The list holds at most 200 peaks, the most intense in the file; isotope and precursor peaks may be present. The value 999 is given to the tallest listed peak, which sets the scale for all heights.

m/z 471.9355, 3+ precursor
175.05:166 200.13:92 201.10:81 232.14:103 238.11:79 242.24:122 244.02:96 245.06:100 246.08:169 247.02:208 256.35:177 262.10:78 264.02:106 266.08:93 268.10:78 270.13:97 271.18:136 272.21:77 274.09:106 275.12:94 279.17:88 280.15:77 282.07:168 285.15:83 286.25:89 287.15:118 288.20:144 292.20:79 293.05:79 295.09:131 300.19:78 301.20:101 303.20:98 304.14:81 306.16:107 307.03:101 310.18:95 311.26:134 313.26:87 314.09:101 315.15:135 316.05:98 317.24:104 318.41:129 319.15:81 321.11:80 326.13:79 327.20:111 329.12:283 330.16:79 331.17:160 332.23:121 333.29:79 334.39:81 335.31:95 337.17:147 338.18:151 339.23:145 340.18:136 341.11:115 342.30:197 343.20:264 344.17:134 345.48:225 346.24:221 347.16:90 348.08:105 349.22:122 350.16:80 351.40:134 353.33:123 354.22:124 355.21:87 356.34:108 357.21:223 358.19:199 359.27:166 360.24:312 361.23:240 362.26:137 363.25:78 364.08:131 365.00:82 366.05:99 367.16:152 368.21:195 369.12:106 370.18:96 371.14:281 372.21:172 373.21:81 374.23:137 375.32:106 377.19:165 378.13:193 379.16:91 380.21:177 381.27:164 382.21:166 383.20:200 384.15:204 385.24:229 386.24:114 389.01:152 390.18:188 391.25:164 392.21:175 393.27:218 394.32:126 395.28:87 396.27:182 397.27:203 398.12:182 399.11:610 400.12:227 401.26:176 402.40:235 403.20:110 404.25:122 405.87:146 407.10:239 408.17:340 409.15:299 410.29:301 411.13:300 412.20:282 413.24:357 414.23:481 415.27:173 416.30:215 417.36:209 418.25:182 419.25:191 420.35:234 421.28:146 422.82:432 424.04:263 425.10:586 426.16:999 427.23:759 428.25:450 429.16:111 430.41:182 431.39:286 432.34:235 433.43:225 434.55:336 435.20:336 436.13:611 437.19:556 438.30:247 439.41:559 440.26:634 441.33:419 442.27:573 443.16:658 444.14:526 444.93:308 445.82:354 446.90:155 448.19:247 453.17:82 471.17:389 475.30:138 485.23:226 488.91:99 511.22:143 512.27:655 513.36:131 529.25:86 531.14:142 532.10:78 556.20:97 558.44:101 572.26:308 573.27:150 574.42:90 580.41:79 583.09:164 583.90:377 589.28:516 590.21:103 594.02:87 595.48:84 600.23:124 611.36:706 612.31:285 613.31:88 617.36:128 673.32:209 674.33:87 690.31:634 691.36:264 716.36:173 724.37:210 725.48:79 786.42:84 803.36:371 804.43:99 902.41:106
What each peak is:
175.05 y1 +R
232.14 y2 +G
360.24 y3 +K
475.30 y4 +D
238.11 y4++
589.28 y5 +N
690.31 y6 +T
803.36 y7 +L
902.41 y8 +V
572.26 y10++ +QI
271.18 b2 +RN
399.11 b3 +Q
512.27 b4 +I
611.36 b5 +V
724.37 b6 +L
413.24 b7++ +T
371.14 a3
400.12 b3 M+1
513.36 b4 M+1
590.21 y5 M+1
612.31 b5 M+1
691.36 y6 M+1
725.48 b6 M+1
804.43 y7 M+1
Plausible peptides:
  RNQIVLTNDKGR [low]
  RNQIVITNDKGR [low]
Mass alone cannot separate the I and L versions.

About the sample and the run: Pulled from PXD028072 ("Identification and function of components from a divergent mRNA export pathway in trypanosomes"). The sample derives from Trypanosoma cruzi Dm28c. The protein sample was treated with trypsin for digestion. Run on LTQ Orbitrap XL ETD. The fragment scans are low resolution (about ±0.5 m/z).